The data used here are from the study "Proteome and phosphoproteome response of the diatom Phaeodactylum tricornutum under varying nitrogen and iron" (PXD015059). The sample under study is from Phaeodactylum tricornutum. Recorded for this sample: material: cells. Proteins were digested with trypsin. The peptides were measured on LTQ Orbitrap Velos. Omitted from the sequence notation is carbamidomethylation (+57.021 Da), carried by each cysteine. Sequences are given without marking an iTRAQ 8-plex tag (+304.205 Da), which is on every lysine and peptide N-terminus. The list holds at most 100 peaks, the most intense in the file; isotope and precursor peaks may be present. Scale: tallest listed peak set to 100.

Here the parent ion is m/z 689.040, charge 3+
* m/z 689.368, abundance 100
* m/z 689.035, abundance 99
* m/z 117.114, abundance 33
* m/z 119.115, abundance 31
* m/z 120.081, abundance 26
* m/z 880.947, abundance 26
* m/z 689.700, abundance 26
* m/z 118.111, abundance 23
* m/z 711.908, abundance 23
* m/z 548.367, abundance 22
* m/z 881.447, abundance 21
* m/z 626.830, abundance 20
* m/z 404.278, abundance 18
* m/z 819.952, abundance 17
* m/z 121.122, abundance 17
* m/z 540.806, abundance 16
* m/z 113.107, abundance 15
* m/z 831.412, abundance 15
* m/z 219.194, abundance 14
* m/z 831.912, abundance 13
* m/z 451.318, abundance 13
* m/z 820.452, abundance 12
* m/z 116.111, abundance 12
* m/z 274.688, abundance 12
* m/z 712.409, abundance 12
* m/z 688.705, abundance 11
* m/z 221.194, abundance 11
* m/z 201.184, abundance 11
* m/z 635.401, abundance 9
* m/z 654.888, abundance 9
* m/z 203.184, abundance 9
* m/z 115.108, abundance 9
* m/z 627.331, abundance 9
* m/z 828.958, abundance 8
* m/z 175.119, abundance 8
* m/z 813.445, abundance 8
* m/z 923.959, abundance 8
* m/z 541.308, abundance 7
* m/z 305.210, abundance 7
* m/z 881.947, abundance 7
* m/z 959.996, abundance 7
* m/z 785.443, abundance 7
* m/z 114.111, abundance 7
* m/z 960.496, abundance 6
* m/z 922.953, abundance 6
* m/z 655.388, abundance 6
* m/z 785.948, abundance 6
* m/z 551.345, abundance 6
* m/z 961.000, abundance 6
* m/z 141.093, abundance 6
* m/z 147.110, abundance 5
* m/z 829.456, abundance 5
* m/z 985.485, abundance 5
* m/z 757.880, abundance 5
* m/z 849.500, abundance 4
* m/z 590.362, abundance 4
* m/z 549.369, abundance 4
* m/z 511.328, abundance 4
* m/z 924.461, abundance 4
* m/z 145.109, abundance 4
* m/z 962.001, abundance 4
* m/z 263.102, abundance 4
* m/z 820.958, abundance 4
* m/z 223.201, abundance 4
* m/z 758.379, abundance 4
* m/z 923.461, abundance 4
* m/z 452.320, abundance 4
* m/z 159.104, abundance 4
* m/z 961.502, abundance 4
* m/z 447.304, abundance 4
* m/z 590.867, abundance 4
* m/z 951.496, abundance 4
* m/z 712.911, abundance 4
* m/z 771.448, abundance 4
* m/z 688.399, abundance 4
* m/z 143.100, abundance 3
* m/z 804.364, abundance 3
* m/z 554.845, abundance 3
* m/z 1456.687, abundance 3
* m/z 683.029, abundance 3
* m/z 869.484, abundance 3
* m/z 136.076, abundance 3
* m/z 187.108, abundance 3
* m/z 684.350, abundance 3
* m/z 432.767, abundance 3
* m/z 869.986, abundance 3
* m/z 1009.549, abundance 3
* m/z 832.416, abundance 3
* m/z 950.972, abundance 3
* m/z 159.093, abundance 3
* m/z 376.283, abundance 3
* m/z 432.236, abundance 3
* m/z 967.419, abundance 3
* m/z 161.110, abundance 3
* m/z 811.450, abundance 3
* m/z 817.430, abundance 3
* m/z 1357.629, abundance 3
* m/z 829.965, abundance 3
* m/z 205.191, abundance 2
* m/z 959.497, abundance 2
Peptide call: VFFDGDSEKAWR
Assignment confidence: very high, 99%
PTMs: only the fixed ones
Monoisotopic mass: 2064.0890 Da
Bond coverage: 8 of 11
What each peak is:
mz,ion
175.119,y(1)
432.236,y(3)
432.767,y(4)²⁺
540.806,y(6)²⁺
626.830,y(8)²⁺
684.350,y(9)²⁺
757.880,y(10)²⁺
831.412,y(11)²⁺
404.278,b(1)
551.345,b(2)
813.445,b(4)
985.485,b(6)
817.430,b(9)²⁺
376.283,a(1)
785.443,a(4)
683.029,p-H2O³⁺
689.035,p³⁺
159.093,Imm-W
305.210,whole tag
113.107,reporter
114.111,reporter
115.108,reporter
116.111,reporter
117.114,reporter
118.111,reporter
119.115,reporter
121.122,reporter
541.308,y(6)²⁺ isotope
627.331,y(8)²⁺ isotope
689.368,p³⁺ isotope
689.700,p³⁺ 2nd isotope
758.379,y(10)²⁺ isotope
831.912,y(11)²⁺ isotope
832.416,y(11)²⁺ 2nd isotope